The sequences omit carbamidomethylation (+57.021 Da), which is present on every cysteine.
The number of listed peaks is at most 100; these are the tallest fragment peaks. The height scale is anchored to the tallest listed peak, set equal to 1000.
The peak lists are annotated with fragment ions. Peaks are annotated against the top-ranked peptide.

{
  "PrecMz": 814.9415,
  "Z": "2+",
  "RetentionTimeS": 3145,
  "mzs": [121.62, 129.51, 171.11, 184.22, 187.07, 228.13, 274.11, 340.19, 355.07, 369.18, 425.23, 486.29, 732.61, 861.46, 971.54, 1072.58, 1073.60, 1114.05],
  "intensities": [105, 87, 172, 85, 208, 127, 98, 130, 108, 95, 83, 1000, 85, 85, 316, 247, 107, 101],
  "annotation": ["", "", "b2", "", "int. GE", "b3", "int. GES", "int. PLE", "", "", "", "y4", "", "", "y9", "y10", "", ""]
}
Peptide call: GLGESITPSTTVPLEK (confidence 90%)
Mods: none | Chemical formula: C71H121N17O26 | Calculated monoisotopic mass: 1627.8669 Da | Precursor mass error: +1.0 ppm | Organism: Aspergillus brasiliensis | Order taken from the database: G1-L2, E4-I6, P8-V12, P13-K16

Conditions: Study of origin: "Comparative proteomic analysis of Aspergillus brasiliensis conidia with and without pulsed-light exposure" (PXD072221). The sample originates from Aspergillus brasiliensis CBS 101740. Sample details: strain: CBS 101740; material: conidia; treatment: pulsed light; dose: 1.24 J/cm2. Cleavage enzyme: trypsin. MS instrument: Q Exactive HF.